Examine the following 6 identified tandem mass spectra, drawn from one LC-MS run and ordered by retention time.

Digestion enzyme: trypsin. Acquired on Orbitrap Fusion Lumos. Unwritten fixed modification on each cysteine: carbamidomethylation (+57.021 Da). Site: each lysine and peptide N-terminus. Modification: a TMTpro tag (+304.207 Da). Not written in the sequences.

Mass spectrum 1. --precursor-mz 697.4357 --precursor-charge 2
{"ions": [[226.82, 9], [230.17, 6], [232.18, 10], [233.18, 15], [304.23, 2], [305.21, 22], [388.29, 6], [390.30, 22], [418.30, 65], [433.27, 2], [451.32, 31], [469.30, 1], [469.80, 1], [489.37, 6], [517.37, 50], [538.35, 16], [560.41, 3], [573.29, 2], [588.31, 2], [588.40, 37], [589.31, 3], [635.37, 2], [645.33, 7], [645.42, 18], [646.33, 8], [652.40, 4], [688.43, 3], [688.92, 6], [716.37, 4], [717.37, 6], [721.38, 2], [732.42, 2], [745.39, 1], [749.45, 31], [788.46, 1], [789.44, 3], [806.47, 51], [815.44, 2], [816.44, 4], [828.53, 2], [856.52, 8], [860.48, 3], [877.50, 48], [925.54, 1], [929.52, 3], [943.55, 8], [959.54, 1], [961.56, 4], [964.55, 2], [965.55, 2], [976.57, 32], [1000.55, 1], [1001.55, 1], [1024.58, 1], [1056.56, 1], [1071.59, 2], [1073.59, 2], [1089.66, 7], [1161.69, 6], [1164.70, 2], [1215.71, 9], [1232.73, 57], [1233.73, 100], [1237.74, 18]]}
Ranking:
1. LVAGPNSK	99%
Elemental formula: C50[13C]14H110N12[15N]4O17
Stretches of unproven order: none
Annotated peaks:
  451.32 y1
  538.35 y2
  652.40 y3
  749.45 y4
  806.47 y5
  877.50 y6
  976.57 y7
  418.30 b1
  517.37 b2
  588.40 b3
  645.42 b4
  856.52 b6
  943.55 b7
  635.37 y3-NH3
  732.42 y4-NH3
  788.46 y5-H2O
  789.44 y5-NH3
  860.48 y6-NH3
  925.54 b7-H2O
  390.30 a1
  489.37 a2
  560.41 a3
  828.53 a6
  688.43 precursor-H2O 2+
  688.92 precursor-NH3 2+
  305.21 whole tag

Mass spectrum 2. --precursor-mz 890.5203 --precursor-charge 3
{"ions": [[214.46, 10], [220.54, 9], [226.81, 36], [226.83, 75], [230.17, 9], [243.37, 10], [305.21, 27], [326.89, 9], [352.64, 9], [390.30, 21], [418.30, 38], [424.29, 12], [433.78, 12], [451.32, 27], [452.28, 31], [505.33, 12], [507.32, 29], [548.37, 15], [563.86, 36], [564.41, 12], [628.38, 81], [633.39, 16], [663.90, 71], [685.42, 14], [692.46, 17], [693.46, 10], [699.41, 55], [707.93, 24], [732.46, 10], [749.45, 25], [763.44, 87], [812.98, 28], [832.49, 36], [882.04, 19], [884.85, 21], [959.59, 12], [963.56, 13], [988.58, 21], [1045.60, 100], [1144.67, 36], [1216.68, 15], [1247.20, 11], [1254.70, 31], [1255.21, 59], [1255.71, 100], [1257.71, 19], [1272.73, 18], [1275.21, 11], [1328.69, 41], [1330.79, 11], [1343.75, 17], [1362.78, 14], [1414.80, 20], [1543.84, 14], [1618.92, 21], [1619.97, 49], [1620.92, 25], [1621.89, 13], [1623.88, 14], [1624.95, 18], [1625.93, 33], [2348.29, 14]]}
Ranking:
1. KEFIEAAQVGGVSTSGIVIR	99%
Elemental formula: C107[13C]14H203N27[15N]4O35
Stretches of unproven order: K1-E2, G11-V12, S13-R20
Annotated peaks:
  832.49 y8
  988.58 y10
  1045.60 y11
  1144.67 y12
  1272.73 y13
  1343.75 y14
  1414.80 y15
  1543.84 y16
  433.78 b2 2+
  507.32 b3 2+
  563.86 b4 2+
  628.38 b5 2+
  663.90 b6 2+
  699.41 b7 2+
  763.44 b8 2+
  1624.95 b9
  812.98 b9 2+
  1254.70 y13-H2O
  1255.71 y13-NH3
  884.85 precursor-NH3 3+
  305.21 whole tag
Likely co-fragmented peptide: ISNLNIEQLK, 2+, precursor 890.54. Ions: y1 451.32, b2 505.33, y2 564.41, y3 692.46, b4 732.46, b8 1216.68, y9 1362.78

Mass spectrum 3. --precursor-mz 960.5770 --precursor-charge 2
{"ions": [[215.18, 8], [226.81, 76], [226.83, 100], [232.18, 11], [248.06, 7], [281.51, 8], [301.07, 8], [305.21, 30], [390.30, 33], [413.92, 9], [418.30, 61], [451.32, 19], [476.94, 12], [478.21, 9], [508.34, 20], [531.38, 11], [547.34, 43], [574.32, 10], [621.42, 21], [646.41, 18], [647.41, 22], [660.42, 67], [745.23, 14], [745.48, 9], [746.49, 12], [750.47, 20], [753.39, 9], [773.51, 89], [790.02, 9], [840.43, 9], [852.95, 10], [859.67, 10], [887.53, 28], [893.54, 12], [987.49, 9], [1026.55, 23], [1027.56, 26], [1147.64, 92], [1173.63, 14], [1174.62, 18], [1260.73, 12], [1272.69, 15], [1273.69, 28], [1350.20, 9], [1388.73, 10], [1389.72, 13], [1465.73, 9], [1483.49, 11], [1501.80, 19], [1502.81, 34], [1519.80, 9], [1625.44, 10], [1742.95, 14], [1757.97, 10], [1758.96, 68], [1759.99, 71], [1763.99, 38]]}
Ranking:
1. IELLPYHELGK	99%
Elemental formula: C78[13C]14H148N16[15N]4O23
Stretches of unproven order: P5-Y6
Annotated peaks:
  451.32 y1
  508.34 y2
  621.42 y3
  750.47 y4
  887.53 y5
  1147.64 y7
  574.32 y7 2+
  1260.73 y8
  418.30 b1
  547.34 b2
  660.42 b3
  773.51 b4
  390.30 a1
  305.21 whole tag

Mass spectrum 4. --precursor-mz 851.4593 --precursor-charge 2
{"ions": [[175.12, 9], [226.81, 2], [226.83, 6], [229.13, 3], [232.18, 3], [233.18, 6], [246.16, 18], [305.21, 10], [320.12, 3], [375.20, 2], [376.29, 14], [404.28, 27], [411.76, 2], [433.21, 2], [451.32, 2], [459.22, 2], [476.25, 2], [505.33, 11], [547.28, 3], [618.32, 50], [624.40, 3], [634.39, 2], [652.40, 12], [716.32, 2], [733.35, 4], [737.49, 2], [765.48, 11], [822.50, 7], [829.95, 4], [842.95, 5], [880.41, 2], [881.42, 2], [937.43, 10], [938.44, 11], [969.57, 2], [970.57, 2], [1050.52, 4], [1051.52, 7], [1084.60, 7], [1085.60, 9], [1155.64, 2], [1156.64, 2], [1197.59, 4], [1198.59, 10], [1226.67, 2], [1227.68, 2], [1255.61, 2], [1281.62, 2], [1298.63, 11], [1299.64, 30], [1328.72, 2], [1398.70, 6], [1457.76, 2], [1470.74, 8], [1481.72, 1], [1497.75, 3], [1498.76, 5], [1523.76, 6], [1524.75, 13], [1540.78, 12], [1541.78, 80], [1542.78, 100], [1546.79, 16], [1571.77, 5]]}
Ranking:
1. VTFLGFDAATEAR	99%
Elemental formula: C71[13C]7H121N17[15N]2O23
Stretches of unproven order: none
Annotated peaks:
  175.12 y1
  246.16 y2
  375.20 y3
  476.25 y4
  547.28 y5
  618.32 y6
  733.35 y7
  880.41 y8
  937.43 y9
  1050.52 y10
  1197.59 y11
  1298.63 y12
  404.28 b1
  505.33 b2
  652.40 b3
  765.48 b4
  822.50 b5
  969.57 b6
  1084.60 b7
  1155.64 b8
  1226.67 b9
  229.13 y2-NH3
  459.22 y4-NH3
  716.32 y7-NH3
  634.39 b3-H2O
  376.29 a1
  624.40 a3
  737.49 a4
  842.95 precursor-NH3 2+
  320.12 internal-GFD
  433.21 internal-LGFD
  305.21 whole tag
  881.42 y8 M+1
  938.44 y9 M+1
  1085.60 b7 M+1
  1156.64 b8 M+1
  1227.68 b9 M+1

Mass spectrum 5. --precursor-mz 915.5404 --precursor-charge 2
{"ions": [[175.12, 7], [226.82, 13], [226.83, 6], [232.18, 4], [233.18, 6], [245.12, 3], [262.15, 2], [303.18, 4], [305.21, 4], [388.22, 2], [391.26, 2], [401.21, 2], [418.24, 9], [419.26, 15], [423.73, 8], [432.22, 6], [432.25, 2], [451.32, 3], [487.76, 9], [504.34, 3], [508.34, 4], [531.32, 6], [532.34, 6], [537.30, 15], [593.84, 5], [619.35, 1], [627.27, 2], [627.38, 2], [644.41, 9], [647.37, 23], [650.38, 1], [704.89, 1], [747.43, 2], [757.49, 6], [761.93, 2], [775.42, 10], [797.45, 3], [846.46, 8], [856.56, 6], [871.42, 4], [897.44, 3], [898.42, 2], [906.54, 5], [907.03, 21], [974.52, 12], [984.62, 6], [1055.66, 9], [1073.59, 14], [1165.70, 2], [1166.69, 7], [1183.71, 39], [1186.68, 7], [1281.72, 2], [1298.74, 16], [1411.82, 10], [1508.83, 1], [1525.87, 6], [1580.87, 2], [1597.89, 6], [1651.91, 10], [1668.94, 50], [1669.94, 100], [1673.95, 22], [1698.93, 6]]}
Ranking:
1. NLDQAQVILLGVSR	99%
Elemental formula: C74[13C]7H141N21[15N]2O24
Stretches of unproven order: G11-V12
Annotated peaks:
  175.12 y1
  262.15 y2
  418.24 y4
  531.32 y5
  644.41 y6
  757.49 y7
  856.56 y8
  984.62 y9
  1055.66 y10
  1183.71 y11
  1298.74 y12
  1411.82 y13
  419.26 b1
  532.34 b2
  647.37 b3
  775.42 b4
  846.46 b5
  974.52 b6
  1073.59 b7
  1186.68 b8
  245.12 y2-NH3
  401.21 y4-NH3
  627.38 y6-NH3
  1165.70 y11-H2O
  1166.69 y11-NH3
  1281.72 y12-NH3
  391.26 a1
  504.34 a2
  747.43 a4
  906.54 precursor-H2O 2+
  907.03 precursor-NH3 2+
  305.21 whole tag

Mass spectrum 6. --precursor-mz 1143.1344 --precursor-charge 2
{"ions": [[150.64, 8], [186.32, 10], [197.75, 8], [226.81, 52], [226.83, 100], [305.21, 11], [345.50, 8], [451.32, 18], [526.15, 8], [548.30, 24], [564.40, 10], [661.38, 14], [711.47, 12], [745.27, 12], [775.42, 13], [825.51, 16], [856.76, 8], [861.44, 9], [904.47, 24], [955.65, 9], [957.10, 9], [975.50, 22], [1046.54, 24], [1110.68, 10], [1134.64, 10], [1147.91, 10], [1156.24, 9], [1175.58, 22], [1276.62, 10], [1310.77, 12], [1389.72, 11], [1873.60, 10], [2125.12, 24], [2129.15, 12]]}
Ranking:
1. NELNEAAETLANFLK	99%
Elemental formula: C89[13C]14H167N21[15N]4O32
Stretches of unproven order: N1-E2
Annotated peaks:
  451.32 y1
  564.40 y2
  711.47 y3
  825.51 y4
  1110.68 y7
  1310.77 y9
  548.30 b2
  661.38 b3
  775.42 b4
  904.47 b5
  975.50 b6
  1046.54 b7
  1175.58 b8
  1276.62 b9
  1389.72 b10
  1134.64 precursor-NH3 2+
  305.21 whole tag